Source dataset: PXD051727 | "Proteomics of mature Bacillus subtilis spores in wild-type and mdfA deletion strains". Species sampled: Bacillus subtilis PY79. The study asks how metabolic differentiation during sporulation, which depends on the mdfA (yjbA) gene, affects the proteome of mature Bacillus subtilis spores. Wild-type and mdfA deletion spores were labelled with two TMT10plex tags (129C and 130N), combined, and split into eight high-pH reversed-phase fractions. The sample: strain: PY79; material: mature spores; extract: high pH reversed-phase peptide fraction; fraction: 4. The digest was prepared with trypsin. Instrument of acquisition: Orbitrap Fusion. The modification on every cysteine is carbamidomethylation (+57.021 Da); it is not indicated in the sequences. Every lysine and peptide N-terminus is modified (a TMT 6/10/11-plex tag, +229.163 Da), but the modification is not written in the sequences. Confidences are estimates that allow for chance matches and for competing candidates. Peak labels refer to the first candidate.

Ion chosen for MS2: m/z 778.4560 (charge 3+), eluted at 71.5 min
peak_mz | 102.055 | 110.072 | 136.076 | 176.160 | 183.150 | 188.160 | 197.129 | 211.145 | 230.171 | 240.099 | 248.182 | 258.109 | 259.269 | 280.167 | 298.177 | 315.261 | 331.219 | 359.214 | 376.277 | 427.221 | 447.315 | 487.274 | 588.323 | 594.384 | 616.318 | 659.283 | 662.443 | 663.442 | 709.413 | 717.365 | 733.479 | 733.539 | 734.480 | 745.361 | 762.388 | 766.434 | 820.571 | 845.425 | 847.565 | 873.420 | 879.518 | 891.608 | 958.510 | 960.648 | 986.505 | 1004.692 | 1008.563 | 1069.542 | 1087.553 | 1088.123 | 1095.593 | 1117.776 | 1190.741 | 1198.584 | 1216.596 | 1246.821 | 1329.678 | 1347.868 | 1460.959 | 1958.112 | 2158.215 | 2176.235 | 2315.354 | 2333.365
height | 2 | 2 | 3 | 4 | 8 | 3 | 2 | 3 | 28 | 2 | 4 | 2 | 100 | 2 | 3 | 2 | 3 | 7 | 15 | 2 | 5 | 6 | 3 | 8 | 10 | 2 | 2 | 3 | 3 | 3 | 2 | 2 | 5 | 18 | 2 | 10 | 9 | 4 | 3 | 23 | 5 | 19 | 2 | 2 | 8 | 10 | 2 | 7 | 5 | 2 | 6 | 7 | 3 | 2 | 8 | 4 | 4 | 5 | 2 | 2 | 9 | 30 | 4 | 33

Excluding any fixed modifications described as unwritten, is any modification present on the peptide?
No, there is none to report.

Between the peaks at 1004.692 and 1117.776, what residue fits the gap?
The two peaks differ by 113.084; this matches leucine or isoleucine (L/I), residue mass 113.084.

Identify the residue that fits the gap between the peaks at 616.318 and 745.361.
Delta = 129.043; match: glutamate (E) (residue mass 129.043).

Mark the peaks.
y(1) +K = 376.277 | y(2) +K = 733.539 | y(3) +S = 820.571 | y(4) +A = 891.608 | y(5) +I = 1004.692 | y(6) +L = 1117.776 | y(7) +E = 1246.821 | y(8) +T = 1347.868 | y(9) +L = 1460.959 | b(1) +E = 359.214 | b(2) +Q = 487.274 | b(3) +E = 616.318 | b(4) +E = 745.361 | b(5) +Q = 873.420 | b(6) +L = 986.505 | b(7) +T = 1087.553 | b(8) +E = 1216.596 | b(9) +L = 1329.678 | b(13) = 1958.112 | b(7)-H2O = 1069.542 | b(8)-H2O = 1198.584 | a(1) = 331.219 | a(3) = 588.323 | a(4) = 717.365 | a(5) = 845.425 | a(6) = 958.510 | precursor = 2333.365 | immonium E = 102.055 | cleaved tag = 230.171

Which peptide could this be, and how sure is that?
{"EQEEQLTELIASKK": 0.99}

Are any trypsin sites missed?
Uncut after K13; total 1.

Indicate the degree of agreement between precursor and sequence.
Expected m/z 778.4559; deviation +0.1 ppm.

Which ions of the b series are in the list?
b1, b2, b3, b4, b5, b6, b7, b8, b9 and b13.